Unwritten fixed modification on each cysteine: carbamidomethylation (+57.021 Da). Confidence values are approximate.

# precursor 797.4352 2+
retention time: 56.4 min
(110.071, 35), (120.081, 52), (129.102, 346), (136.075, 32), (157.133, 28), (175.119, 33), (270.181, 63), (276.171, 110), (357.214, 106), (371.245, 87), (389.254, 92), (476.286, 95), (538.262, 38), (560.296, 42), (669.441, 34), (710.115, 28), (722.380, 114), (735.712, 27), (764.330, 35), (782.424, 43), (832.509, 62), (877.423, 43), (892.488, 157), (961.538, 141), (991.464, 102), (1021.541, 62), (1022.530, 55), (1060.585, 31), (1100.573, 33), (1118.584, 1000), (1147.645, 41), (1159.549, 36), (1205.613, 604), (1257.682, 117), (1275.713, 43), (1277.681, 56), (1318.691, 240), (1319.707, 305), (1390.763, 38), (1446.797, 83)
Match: FKLSPEGIAIYAER
Confidence in the match: confident
Chemical formula: C74H116N18O21 | Mass error: -0.2 ppm | Matched intensity: 60% | Backbone bonds with an ion: 9 of 13 | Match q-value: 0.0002 | From protein: Small ribosomal subunit protein uS3 (RPS3, A0A1D8PSV5) | Protein positions: 78-91 | Species: Candida albicans | Precursor neutral mass: 1592.856 Da
Assignments: 120.081 -> immonium F | 136.075 -> immonium Y | 175.119 -> y1 | 276.171 -> b2 | 371.245 -> b3-18 | 389.254 -> b3 | 476.286 -> b4 | 538.262 -> y4 | 722.380 -> y6 | 892.488 -> y8 | 1021.541 -> y9 | 1100.573 -> y10-18 | 1118.584 -> y10 | 1205.613 -> y11 | 1318.691 -> y12 | 1446.797 -> y13

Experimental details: Biological source: Candida albicans. Recorded for this sample: strain: T0; genotype: wild type; material: cells; medium: YPD; time: exponential phase (OD 1.0-1.5). Proteolytic enzyme: trypsin. The instrument used was Q Exactive.